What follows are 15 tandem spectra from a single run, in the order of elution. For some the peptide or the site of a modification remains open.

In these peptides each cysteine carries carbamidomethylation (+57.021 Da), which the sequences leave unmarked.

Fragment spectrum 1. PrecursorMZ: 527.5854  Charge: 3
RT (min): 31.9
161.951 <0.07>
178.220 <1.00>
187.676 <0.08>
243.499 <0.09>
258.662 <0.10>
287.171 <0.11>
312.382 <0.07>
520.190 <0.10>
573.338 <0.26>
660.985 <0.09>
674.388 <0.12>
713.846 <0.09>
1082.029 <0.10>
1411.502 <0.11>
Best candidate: ETDSSSASAATPSK[GG]K, probability 0.55 or ETDSSSASAATPSKK[GG], probability 0.05
What each peak is (best match): 287.171: y4^2 | 520.190: b5 | 573.338: y4 | 674.388: y5

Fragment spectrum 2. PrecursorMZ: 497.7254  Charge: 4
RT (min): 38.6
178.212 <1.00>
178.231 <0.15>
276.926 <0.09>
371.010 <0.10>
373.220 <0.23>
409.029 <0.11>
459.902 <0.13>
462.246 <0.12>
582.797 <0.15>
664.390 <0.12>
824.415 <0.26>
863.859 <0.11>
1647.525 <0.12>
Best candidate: TGCK[GG]TDGCAVCYKPTR, probability 0.90
Formula: C79H130N26O28S3
Matched intensity: 27%
What each peak is: 373.220: y3 | 462.246: y7^2 | 664.390: y5 | 824.415: y6

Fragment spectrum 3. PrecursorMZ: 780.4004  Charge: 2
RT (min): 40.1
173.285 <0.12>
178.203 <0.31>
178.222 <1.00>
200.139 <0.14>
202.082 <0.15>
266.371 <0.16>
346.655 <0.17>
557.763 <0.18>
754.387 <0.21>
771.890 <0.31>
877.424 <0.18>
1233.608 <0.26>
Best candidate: NLVNK[GG]HSETFTR, probability 0.60
What each peak is: 200.139: a2 | 771.890: precursor-17^2 | 877.424: y7 | 1233.608: y9

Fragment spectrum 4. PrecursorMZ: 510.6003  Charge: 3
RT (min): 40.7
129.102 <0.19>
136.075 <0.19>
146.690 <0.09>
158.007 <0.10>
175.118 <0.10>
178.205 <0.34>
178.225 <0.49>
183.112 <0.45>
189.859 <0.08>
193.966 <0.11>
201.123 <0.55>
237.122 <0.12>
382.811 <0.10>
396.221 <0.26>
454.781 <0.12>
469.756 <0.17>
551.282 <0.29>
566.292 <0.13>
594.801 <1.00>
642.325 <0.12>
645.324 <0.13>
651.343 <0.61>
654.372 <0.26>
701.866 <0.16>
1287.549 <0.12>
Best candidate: EVLSYFHHQK[GG]K, probability 0.80 or EVLSYFHHQKK[GG], probability 0.20
What each peak is (best match): 129.102: y1-18 | 136.075: imm Y | 201.123: a2 | 396.221: y5^2 | 469.756: y6^2 | 551.282: y7^2 | 594.801: y8^2 | 645.324: int HHQK[GG] | 651.343: y9^2 | 654.372: y4

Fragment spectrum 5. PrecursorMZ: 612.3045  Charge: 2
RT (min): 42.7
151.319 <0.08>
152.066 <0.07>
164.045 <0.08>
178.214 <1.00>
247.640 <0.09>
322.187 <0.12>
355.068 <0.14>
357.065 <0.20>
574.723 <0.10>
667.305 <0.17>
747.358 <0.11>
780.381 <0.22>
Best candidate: NSK[GG]ITEDFR, probability 0.90
Formula: C51H82N16O19
Matched intensity: 22%
What each peak is: 322.187: y2 | 667.305: y5 | 780.381: y6

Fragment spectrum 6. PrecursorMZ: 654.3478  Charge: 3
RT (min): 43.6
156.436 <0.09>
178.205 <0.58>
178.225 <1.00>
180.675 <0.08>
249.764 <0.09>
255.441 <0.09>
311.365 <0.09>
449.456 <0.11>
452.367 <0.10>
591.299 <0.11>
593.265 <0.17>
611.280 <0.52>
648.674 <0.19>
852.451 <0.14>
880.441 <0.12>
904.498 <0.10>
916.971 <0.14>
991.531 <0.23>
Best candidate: KEAYVHK[GG]SVMEELKR, probability 0.85
Formula: C85H141N25O26S
Matched intensity: 20%
What each peak is: 648.674: precursor-17^3 | 852.451: y13^2 | 904.498: y7 | 916.971: y14^2 | 991.531: y8

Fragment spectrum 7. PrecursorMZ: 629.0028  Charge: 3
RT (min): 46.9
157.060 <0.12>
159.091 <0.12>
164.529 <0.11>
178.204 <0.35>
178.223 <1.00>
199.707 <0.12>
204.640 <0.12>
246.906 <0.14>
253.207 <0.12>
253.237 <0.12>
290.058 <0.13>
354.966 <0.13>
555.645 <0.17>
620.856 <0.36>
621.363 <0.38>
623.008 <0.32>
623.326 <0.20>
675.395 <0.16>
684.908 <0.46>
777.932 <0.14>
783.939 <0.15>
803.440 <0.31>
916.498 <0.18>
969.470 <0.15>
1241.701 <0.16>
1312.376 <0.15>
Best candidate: SDQWKPLNLEEKK[GG]R, probability 0.45 or SDQWKPLNLEEK[GG]KR, probability 0.45
What each peak is (best match): 159.091: imm W | 620.856: y9^2 | 621.363: y9^2 13C | 623.008: precursor-18^3 | 623.326: precursor-17^3 | 684.908: y10^2 | 777.932: y11^2 | 803.440: y5 | 969.470: b8

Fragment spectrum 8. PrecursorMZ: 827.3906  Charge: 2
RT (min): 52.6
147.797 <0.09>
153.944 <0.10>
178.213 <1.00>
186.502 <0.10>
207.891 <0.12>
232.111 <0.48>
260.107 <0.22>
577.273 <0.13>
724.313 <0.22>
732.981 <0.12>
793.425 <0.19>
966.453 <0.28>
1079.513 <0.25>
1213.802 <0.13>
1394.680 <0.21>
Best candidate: CVDSLLK[GG]M[Oxidation]CGNVK, probability 0.90
Formula: C66H116N20O23S3
Matched intensity: 42%
What each peak is: 232.111: a2 | 260.107: b2 | 577.273: y5 | 724.313: y6 | 966.453: y7 | 1394.680: y11

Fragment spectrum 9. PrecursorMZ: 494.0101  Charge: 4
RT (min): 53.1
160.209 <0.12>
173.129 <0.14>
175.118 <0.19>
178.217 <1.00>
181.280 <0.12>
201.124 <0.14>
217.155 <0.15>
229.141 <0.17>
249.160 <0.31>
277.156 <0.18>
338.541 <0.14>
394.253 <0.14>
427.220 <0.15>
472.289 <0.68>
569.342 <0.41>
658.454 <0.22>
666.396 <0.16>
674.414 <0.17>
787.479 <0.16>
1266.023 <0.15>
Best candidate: YLEKEEK[GG]CLPPPSIR, probability 0.50 or YLEK[GG]EEKCLPPPSIR, probability 0.40
What each peak is (best match): 175.118: y1 | 249.160: a2 | 277.156: b2 | 472.289: y4 | 569.342: y5 | 666.396: y6

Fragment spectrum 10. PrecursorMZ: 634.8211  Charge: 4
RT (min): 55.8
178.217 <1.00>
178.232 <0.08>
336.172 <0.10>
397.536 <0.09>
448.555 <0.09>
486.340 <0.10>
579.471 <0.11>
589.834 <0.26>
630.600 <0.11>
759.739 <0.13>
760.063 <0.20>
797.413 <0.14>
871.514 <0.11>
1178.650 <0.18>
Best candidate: MQSPHAK[GG]ESFTPTEEHVLVVR, probability 0.60
What each peak is: 486.340: y4 | 589.834: y10^2 | 759.739: y19^3 | 1178.650: y10

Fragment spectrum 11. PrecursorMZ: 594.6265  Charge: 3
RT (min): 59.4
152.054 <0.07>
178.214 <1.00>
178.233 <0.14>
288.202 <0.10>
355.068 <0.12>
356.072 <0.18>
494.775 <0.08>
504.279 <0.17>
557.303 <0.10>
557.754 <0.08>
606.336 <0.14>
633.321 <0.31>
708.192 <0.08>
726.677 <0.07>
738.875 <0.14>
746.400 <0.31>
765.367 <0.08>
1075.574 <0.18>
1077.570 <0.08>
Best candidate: GTEQYQSK[GG]LESELR, probability 0.90
Formula: C74H120N22O29
Matched intensity: 38%
What each peak is: 288.202: y2 | 494.775: y7^2 | 504.279: y4 | 633.321: y5 | 738.875: y11-18^2 | 746.400: y6 | 1075.574: y8

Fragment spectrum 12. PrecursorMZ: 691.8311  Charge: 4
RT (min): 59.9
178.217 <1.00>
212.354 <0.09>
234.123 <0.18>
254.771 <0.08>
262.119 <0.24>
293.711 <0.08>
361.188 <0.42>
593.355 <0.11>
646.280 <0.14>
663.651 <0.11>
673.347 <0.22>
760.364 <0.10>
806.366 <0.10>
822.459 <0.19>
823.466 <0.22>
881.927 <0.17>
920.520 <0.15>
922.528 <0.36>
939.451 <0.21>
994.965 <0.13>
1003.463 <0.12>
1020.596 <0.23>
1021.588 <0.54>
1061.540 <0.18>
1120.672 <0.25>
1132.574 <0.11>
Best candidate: QSGEPFLQDGSCINVAPHLHK[GG]CR, probability 0.90
Formula: C116H182N38O37S2
Matched intensity: 22%
What each peak is: 646.280: b6 | 673.347: y10^2 | 881.927: y14^2 | 939.451: y15^2 | 994.965: y16-17^2 | 1003.463: y16^2 | 1061.540: y7 | 1132.574: y8

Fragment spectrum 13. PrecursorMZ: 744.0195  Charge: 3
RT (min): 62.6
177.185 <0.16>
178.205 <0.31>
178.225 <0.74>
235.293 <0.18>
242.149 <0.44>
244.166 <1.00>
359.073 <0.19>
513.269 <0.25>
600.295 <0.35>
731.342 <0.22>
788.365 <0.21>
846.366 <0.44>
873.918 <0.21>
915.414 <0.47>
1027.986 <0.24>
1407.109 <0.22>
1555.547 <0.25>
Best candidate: LQQNPGK[GG]FDELDMSPGDPK, probability 0.90
Formula: C95H148N26O34S
Matched intensity: 53%
What each peak is: 242.149: b2 | 244.166: y2 | 513.269: y5 | 600.295: y6 | 731.342: y7 | 788.365: y13-17^2 | 846.366: y8 | 873.918: y15^2

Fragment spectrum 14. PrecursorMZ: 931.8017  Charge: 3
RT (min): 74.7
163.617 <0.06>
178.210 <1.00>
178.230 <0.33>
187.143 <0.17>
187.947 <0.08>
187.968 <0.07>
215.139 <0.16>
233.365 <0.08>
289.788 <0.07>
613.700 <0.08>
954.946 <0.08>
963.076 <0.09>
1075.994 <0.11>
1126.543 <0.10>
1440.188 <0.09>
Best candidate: TILTLTGVSTLGDVK[GG]NNQESDCVSK, probability 0.50 or TILTLTGVSTLGDVKNNQESDCVSK[GG], probability 0.10
What each peak is (best match): 187.143: a2 | 215.139: b2 | 1075.994: y19^2 | 1126.543: y20^2

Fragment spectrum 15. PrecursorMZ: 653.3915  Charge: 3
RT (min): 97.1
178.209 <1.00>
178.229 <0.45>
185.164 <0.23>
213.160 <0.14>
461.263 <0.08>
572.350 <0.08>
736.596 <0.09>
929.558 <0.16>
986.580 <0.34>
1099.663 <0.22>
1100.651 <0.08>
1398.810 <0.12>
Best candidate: VLFTVGK[GG]LGPFLLNAVR, probability 0.90
Formula: C93H152N24O22
Matched intensity: 43%
What each peak is: 185.164: a2 | 213.160: b2 | 572.350: y5 | 929.558: y8 | 986.580: y9 | 1099.663: y10 | 1398.810: y12

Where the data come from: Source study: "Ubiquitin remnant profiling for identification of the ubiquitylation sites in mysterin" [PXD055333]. Taxonomy: Homo sapiens. Sample details: strain: HEK293T; material: cells; genotype: mysterin RING finger mutant (H4014N) overexpression; extract: K-ε-GG ubiquitin remnant peptide enrichment. The proteins had been digested by trypsin. Acquisition details: instrument Orbitrap Fusion Lumos, fragmentation HCD.